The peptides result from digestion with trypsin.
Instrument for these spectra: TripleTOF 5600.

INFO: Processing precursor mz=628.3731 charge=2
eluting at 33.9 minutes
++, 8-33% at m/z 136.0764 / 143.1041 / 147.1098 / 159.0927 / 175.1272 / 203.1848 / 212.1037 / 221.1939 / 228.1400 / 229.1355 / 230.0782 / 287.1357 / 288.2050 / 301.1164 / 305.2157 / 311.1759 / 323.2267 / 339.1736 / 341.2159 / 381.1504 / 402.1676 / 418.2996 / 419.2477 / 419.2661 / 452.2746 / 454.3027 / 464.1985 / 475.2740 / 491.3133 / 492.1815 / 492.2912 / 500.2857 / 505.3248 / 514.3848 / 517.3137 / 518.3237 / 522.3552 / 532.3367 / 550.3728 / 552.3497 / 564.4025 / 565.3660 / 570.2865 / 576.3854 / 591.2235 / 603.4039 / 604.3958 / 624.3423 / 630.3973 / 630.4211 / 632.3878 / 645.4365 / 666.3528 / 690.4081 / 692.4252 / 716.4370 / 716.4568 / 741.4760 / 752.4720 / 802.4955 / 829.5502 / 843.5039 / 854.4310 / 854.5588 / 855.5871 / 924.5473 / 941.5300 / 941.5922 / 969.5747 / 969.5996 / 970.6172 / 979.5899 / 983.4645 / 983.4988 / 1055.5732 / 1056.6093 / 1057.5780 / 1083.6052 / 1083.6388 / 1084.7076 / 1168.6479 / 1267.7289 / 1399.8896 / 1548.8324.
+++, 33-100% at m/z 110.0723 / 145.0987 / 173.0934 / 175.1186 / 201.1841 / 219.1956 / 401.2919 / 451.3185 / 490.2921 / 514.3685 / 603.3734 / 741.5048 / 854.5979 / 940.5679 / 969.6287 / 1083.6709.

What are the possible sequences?
TANDLNLLILR (99%)

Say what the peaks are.
m/z 145.0987: a2
m/z 173.0934: b2
m/z 175.1186: y1
m/z 287.1357: b3
m/z 288.2050: y2
m/z 301.1164: int(AND)
m/z 401.2919: y3
m/z 402.1676: b4
m/z 454.3027: int(LNLL)
m/z 514.3685: y4
m/z 741.5048: y6
m/z 854.5979: y7
m/z 969.5996: y8
m/z 1083.6388: y9

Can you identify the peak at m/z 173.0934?
It is b2 at m/z 173.0934: the first 2 residues (TA), charge 1+.